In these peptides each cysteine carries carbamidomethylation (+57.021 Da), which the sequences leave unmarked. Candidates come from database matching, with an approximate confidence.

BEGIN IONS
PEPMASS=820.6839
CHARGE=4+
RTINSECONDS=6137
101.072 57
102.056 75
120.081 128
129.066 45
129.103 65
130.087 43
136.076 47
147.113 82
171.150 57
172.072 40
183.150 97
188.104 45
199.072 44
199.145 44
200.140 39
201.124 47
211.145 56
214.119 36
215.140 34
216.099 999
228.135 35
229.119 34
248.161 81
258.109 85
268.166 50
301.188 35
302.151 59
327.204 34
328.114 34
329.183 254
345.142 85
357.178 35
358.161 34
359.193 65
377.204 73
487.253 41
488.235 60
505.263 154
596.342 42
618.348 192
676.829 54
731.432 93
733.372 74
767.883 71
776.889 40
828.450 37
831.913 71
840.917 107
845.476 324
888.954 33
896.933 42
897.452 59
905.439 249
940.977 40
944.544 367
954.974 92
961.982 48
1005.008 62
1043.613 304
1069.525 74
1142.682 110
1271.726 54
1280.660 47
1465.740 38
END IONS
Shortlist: {"TNLPLGPSIDTHGETFLSQEVVVNLLQETK": "99%"}
PTMs: none
Mass error: +0.9 ppm
Bond coverage: 17 of 29
Assignments:
m/z 216.099: b2
m/z 944.544: y8
m/z 845.476: y7
m/z 1043.613: y9
m/z 329.183: b3
m/z 618.348: y5
m/z 505.263: y4
m/z 120.081: imm(F)
m/z 1142.682: y10
m/z 840.917: b16++
m/z 183.150: internal-LP-CO
m/z 731.432: y6
m/z 345.142: internal-SQE
m/z 258.109: internal-QE
m/z 147.113: y1
m/z 248.161: y2
m/z 102.056: imm(E)
m/z 1069.525: b20++
m/z 377.204: y3
m/z 831.913: b16-H2O++
m/z 359.193: y3-H2O
m/z 129.103: y1-H2O
m/z 1005.008: b19++
m/z 488.235: y4-NH3
m/z 897.452: b17++
m/z 171.150: internal-VV-CO
m/z 101.072: imm(Q)
m/z 211.145: internal-LP
m/z 1271.726: y11
m/z 268.166: internal-PLG
m/z 201.124: internal-SI
m/z 188.104: a2
m/z 199.072: b2-NH3
m/z 199.145: internal-VV
m/z 130.087: y1-NH3
m/z 596.342: b6
m/z 487.253: y4-H2O
m/z 940.977: b18++
m/z 200.140: internal-NL-CO
m/z 828.450: y7-NH3
m/z 214.119: internal-VN
m/z 357.178: internal-QEV
m/z 301.188: a3
m/z 228.135: internal-NL
m/z 229.119: internal-ID
m/z 327.204: internal-VNL
m/z 888.954: b17-NH3++

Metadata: Species: Homo sapiens. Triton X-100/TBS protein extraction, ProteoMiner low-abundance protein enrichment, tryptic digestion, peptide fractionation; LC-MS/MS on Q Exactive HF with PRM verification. Experimental condition: material: bladder tissue; method: LC-MS/MS, Q Exactive HF. Peptides were generated by digestion with trypsin. Peptide fragmentation: HCD.